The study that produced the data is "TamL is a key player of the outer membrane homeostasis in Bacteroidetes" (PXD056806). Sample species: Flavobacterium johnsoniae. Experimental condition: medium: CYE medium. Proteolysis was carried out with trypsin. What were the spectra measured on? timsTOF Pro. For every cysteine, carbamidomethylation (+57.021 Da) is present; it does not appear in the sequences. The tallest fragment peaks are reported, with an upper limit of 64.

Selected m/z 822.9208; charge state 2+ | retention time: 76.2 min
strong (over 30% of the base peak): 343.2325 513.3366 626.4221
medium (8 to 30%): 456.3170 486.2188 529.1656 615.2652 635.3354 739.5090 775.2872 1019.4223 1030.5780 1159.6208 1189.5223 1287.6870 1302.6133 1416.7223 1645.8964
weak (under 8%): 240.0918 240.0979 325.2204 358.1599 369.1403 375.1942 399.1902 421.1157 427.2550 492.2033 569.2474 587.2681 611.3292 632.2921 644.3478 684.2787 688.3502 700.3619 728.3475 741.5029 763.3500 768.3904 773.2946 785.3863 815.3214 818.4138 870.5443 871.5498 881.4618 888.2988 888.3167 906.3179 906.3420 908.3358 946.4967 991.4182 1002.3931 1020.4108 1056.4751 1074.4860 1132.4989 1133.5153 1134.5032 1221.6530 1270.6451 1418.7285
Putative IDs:
1) DLEQECMLLGIPVK	confident, 99%
Molecular formula: C71H121N17O23S2
Monoisotopic mass: 1643.8263 Da
Explained intensity: 74%
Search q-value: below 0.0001
Neutral mass: 1643.827 Da
Order not shown by the fragments: D1-L2, P12-K14
Peak assignments: 325.22 [y3-H2O]; 343.23 [y3]; 358.16 [b3]; 456.32 [y4]; 486.22 [b4]; 513.34 [y5]; 587.27 [a5]; 615.27 [b5]; 626.42 [y6]; 635.34 [y11-H2O(2+)]; 644.35 [y11(2+)]; 700.36 [y12-NH3(2+)]; 739.51 [y7]; 775.29 [b6]; 870.54 [y8]; 871.55 [y8 iso1]; 888.32 [b7-H2O]; 906.34 [b7]; 991.42 [a8]; 1002.39 [b8-NH3]; 1019.42 [b8]; 1030.58 [y9]; 1132.50 [b9]; 1159.62 [y10]; 1189.52 [b10]; 1270.65 [y11-NH3]; 1287.69 [y11]; 1302.61 [b11]; 1416.72 [y12]